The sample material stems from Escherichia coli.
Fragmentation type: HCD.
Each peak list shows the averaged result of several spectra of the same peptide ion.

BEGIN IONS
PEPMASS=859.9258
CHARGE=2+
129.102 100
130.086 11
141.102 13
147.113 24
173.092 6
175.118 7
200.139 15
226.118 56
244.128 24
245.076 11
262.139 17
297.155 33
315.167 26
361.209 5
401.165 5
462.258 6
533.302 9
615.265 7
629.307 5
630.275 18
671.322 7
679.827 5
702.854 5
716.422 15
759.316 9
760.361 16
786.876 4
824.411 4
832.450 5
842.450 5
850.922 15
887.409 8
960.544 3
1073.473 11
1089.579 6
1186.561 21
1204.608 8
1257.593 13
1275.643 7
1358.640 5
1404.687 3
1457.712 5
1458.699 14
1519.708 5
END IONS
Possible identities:
1) AKDEADEKDAIATVN[Deamidated]K, 0.99
Elemental formula: C71H119N19O30; Theoretical neutral mass: 1717.8370 Da; Share of listed intensity explained: 80%; Cleavages seen: 14 of 15; Source protein: Small ribosomal subunit protein bS1 (rpsA, P0AG67); Residues whose order the peaks leave open: D9-A10
Interpreted peaks: 147.113 = y1, 262.139 = y2, 361.209 = y3, 462.258 = y4, 533.302 = y5, 832.450 = y8, 960.544 = y9, 1089.579 = y10, 1204.608 = y11, 1275.643 = y12, 1404.687 = y13, 702.854 = y13++, 1519.708 = y14, 760.361 = y14++, 824.411 = y15++, 200.139 = b2, 315.167 = b3, 630.275 = b6, 759.316 = b7, 887.409 = b8, 1073.473 = b10, 1186.561 = b11, 1257.593 = b12, 629.307 = b12++, 1358.640 = b13, 679.827 = b13++, 1457.712 = b14, 786.876 = b15++, 129.102 = y1-H2O, 130.086 = y1-NH3, 244.128 = y2-H2O, 297.155 = b3-H2O, 671.322 = b13-NH3++, 850.922 = prec-H2O++, 173.092 = int(AT), 245.076 = int(DE)